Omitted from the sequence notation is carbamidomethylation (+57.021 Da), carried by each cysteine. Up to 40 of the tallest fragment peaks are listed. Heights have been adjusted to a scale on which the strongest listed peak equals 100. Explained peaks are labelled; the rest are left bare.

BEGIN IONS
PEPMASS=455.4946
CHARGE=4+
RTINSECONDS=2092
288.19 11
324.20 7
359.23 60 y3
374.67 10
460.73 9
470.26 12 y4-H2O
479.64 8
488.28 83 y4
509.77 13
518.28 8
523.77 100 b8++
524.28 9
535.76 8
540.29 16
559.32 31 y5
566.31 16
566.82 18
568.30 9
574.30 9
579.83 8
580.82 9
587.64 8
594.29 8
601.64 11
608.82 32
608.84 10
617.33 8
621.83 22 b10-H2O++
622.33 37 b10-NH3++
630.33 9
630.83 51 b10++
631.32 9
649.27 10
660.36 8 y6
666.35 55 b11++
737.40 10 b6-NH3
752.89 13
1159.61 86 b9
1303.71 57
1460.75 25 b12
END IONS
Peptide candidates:
1. VNRIDRYELTAEALR	fairly confident, 90%
Error: -14.0 ppm; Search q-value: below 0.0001

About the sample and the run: Proteins were cut into peptides with trypsin.